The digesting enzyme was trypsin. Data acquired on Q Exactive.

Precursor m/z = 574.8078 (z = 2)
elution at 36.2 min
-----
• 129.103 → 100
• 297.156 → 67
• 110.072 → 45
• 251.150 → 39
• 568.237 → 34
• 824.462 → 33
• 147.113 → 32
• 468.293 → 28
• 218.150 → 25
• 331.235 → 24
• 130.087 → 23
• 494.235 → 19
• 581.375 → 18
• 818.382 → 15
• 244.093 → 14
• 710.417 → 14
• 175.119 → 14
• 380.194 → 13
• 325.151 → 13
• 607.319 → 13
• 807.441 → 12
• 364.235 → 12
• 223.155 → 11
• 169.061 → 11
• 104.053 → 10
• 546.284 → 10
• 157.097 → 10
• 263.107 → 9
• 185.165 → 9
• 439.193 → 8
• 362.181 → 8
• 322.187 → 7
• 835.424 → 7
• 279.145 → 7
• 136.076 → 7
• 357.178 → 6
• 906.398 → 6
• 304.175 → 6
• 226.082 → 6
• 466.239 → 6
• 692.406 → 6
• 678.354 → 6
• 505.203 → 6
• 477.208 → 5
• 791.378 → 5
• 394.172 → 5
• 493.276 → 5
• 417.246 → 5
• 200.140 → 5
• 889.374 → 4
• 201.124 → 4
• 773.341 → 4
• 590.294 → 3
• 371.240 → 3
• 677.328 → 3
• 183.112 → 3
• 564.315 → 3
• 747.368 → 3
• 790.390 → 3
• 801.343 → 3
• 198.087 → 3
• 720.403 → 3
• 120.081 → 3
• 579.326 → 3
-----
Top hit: (pyro)-QGGVNELHLAK
Confidence in the match: confident
Molecular formula: C50H81N15O16; Calculated monoisotopic mass: 1147.5986 Da; Precursor mass error: +2.2 ppm; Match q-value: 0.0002; Neutral mass: 1147.601 Da; Order taken from the database: Q1-G2
Ions assigned: 129.103 is y1-H2O | 297.156 is a4 | 110.072 is immonium H | 251.150 is int. LH | 568.237 is b6 | 824.462 is y7 | 147.113 is y1 | 468.293 is y4 | 218.150 is y2 | 331.235 is y3 | 130.087 is y1-NH3 | 494.235 is int. NELH | 581.375 is y5 | 818.382 is b8 | 244.093 is int. NE | 710.417 is y6 | 380.194 is int. ELH | 325.151 is b4 | 807.441 is y7-NH3 | 364.235 is int. LHL | 223.155 is int. LH-CO | 169.061 is b2 | 157.097 is int. GV | 439.193 is b5 | 362.181 is int. ELH-H2O | 322.187 is int. HLA | 357.178 is int. NEL | 226.082 is b3 | 466.239 is b9++ | 692.406 is y6-H2O | 493.276 is int. ELHL | 200.140 is y2-H2O | 201.124 is y2-NH3 | 790.390 is a8 | 198.087 is a3
Likely interfering peptide: GKDGVGATMDNMELER [z=3] - 175.119 is y1 | 417.246 is y3 | 546.284 is y4 | 677.328 is y5 | 791.378 is y6 | 906.398 is y7